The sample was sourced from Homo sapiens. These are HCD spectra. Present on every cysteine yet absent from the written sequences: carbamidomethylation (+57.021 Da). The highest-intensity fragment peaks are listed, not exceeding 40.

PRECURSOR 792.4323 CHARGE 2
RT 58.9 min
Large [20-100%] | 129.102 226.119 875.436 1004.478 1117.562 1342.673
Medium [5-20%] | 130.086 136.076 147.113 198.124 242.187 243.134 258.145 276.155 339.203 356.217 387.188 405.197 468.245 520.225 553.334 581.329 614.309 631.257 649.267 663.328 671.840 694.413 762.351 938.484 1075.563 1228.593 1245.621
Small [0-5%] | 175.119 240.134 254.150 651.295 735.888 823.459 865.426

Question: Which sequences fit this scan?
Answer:
  IKPQLELIEDEEK (99%)

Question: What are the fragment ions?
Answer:
y1-H2O: 129.102
internal PQ: 226.119
y11: 1342.673
y9: 1117.562
y8: 1004.478
y7: 875.436
internal PQLE: 468.245
internal PQL: 339.203
y5: 649.267
y6: 762.351
b10-H2O^2: 581.329
y11^2: 671.840
y4: 520.225
internal PQ-CO: 198.124
y2: 276.155
y1: 147.113
y2-H2O: 258.145
y10: 1245.621
y3-H2O: 387.188
b2: 242.187
y3: 405.197
y10-NH3: 1228.593
internal PQLELI: 694.413
internal LEL: 356.217
y1-NH3: 130.086
y10-H2O^2: 614.309
y11-NH3^2: 663.328
y5-H2O: 631.257
internal LE: 243.134
y12^2: 735.888

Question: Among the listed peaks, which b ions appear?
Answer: b2.

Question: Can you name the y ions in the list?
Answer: y1, y2, y3, y4, y5, y6, y7, y8, y9, y10, y11 and y12.